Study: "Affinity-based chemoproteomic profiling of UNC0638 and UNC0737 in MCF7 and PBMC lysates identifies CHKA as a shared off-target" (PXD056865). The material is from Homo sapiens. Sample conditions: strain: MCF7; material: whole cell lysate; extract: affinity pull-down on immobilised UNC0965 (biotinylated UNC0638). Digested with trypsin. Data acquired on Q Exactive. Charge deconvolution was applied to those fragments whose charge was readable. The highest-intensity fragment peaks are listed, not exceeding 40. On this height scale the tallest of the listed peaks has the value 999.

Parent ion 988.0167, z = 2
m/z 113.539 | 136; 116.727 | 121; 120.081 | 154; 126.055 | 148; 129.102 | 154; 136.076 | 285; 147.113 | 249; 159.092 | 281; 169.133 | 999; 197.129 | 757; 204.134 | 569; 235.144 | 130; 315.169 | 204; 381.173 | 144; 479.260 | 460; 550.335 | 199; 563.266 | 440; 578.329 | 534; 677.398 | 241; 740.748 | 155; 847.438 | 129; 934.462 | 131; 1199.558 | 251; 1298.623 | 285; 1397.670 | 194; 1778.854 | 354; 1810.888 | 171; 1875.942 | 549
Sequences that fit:
1) VPPNGLVVYCGTIVTEEGK (90%)
Modifications: none
Elemental formula: C88H143N21O28S
Calculated mass: 1974.0132 Da
Explained intensity: 75%
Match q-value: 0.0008
Protein match: Eukaryotic peptide chain release factor subunit 1 (ETF1, P62495)
Position in protein: 88-106
Precursor neutral mass: 1974.019 Da
Assignments: 147.113 (y1), 204.134 (y2), 563.266 (y5), 1199.558 (y11), 1298.623 (y12), 1875.942 (y18), 197.129 (b2), 578.329 (b6), 677.398 (b7), 129.102 (y1-H2O), 315.169 (y3-H2O), 1810.888 (b18-H2O), 169.133 (a2), 550.335 (a6), 479.260 (int(PPNGL)), 136.076 (immonium Y)